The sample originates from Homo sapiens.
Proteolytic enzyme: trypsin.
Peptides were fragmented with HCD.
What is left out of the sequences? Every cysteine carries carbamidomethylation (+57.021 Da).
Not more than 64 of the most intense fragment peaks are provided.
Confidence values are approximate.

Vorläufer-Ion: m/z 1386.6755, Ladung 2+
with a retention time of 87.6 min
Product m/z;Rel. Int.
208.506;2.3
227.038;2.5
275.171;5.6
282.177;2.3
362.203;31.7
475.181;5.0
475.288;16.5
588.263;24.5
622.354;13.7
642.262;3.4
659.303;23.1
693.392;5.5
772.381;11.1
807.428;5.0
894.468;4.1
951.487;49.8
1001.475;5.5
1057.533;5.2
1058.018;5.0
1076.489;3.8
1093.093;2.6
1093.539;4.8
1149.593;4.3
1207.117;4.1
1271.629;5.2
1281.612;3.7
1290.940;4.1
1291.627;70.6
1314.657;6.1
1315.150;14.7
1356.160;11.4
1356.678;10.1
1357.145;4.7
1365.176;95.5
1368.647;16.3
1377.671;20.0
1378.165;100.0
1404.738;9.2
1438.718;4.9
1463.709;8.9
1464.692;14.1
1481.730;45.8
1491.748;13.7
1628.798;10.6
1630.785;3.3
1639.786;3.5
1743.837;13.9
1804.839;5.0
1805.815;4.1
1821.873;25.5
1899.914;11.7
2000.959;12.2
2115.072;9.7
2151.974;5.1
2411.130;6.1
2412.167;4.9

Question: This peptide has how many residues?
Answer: Its length is 26 residues.

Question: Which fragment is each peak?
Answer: y2 +QK (275.171), y3 +S (362.203), y4 +I (475.288), y5 +F (622.354), y6 +A (693.392), y7 +N (807.428), y8 +S (894.468), y9 +G (951.487), y12 +PQD (1291.627), y13 +L (1404.738), y14 +S (1491.748), y15 +H (1628.798), y16 +D (1743.837), y18 +GV (1899.914), y19 +T (2000.959), y20²⁺ +L (1057.533), y22²⁺ +LA (1149.593), y23 +N (2412.167), y25²⁺ +SE (1314.657), b4 (475.181), b5 +L (588.263), b6 +A (659.303), b7 +L (772.381), b12 (1281.612), b13 +S (1368.647), b14 +L (1481.730), b17 +PQD (1821.873), b23 (2411.130), b6-NH3 (642.262), b14-H2O (1463.709), b14-NH3 (1464.692), b17-NH3 (1804.839), p-H2O²⁺ (1377.671), p-NH3²⁺ (1378.165), y25²⁺ 13C (1315.150)

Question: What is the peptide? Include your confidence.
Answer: [Carbamyl]-TSENLALTGVDHSLPQDGSNAFISQK
Certainty: secure
Also possible: none in contention

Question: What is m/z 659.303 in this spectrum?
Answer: m/z 659.303 is labelled b6, which refers to the first 6 residues (TSENLA), charge 1+.